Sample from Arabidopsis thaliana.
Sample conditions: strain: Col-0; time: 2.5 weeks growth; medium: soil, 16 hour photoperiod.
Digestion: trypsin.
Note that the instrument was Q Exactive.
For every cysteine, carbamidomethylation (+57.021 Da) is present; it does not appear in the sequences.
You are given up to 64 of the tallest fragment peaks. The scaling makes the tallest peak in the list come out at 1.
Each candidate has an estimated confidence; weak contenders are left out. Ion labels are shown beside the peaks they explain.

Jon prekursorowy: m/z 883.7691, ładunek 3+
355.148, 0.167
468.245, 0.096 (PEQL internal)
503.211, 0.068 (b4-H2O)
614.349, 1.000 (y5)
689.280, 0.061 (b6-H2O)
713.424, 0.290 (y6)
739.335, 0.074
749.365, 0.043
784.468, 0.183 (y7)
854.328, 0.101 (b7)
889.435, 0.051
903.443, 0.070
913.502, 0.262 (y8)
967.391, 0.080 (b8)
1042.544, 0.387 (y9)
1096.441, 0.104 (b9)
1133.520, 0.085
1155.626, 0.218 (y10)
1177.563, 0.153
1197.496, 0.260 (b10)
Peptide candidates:
#1 EEYVEGM[Oxidation]LETPTVIEEAVPEQLK - 90%
Formula: C116H185N25O43S
Calculated mass: 2648.2779 Da
Mass error: +2.9 ppm
Bond coverage: 10 of 22
Order not shown by the fragments: E1-M7, P11-V13, P19-K23